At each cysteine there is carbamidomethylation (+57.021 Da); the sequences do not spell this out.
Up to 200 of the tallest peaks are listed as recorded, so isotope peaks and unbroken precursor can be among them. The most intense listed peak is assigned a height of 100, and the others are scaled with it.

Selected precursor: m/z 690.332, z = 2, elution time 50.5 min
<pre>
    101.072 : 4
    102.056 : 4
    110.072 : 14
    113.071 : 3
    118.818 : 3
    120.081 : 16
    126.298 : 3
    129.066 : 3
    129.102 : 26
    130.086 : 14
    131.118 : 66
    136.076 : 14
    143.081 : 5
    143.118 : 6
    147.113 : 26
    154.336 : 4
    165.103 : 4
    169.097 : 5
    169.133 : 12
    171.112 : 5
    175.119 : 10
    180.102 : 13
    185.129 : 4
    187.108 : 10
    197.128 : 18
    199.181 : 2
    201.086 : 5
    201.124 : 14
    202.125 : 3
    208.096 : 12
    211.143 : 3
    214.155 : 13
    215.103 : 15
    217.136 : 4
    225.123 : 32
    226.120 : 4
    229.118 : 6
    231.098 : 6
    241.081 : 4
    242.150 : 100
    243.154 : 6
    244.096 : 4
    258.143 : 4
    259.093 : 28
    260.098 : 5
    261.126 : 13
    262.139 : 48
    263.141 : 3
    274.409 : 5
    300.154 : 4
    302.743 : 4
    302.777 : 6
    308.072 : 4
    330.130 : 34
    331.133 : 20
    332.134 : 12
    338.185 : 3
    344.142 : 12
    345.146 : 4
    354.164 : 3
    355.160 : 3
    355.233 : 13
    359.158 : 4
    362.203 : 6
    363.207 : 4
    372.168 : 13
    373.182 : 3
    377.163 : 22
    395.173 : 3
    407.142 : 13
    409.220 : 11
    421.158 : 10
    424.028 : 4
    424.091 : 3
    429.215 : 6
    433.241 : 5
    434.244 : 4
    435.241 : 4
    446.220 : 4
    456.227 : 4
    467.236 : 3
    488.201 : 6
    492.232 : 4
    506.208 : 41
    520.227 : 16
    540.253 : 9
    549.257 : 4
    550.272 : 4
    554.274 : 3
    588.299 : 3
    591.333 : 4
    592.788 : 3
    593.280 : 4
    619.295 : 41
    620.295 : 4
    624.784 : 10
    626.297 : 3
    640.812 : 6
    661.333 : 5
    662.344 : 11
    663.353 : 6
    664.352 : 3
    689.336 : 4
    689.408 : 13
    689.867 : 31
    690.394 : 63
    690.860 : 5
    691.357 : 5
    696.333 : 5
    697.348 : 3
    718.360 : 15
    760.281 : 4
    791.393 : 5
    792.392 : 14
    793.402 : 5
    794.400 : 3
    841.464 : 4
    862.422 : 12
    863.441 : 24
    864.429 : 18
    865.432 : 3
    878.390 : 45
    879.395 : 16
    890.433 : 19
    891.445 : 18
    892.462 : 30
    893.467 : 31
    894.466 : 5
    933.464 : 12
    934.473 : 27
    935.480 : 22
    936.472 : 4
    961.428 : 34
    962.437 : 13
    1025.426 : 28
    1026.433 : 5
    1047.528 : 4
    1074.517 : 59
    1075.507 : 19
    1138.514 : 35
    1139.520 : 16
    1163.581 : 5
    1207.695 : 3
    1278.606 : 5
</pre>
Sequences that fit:
1) LQIM[Oxidation]CVIEDDK, probability 99%
Monoisotopic mass: 1378.6472 Da
Explained intensity: 41%
Cleavages seen: 9 of 10
Protein match: Probable elongation factor 1-beta (eEF1beta, O96827)
Position in protein: 184-194
Taxon: Drosophila melanogaster
Assigned peaks: b2 at 242.15 | y9-CH4SO at 1074.52 | y2 at 262.14 | y7 at 878.39 | y5 at 619.30 | y4 at 506.21 | y9 at 1138.51 | y8-CH4SO at 961.43 | b2-NH3 at 225.12 | y8 at 1025.43 | y1-H2O at 129.10 | y1 at 147.11 | y3 at 377.16 | y9 iso1 at 1139.52 | y7 iso1 at 879.40 | internal IM[Oxidation]CV at 520.23 | y6 at 718.36 | y1-NH3 at 130.09 | y8-CH4SO iso1 at 962.44 | b3 at 355.23 | a2 at 214.16 | internal M[Oxidation]CV at 407.14 | y10-H2O++ at 624.78 | internal IM[Oxidation]C at 421.16 | b2 iso1 at 243.15 | y4-H2O at 488.20 | y8 iso1 at 1026.43 | y5 iso1 at 620.30 | imm(Q) at 101.07 | imm(E) at 102.06 | y3-H2O at 359.16 | y2 iso1 at 263.14

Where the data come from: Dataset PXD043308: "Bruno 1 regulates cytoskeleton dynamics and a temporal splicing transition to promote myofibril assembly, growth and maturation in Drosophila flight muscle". The biological material was derived from Drosophila melanogaster. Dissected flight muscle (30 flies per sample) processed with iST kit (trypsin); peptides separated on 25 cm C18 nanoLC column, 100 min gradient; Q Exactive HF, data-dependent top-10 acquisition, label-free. Sample details: material: flight muscle. Digestion enzyme: trypsin. Spectra from Q Exactive HF, fragmentation method HCD.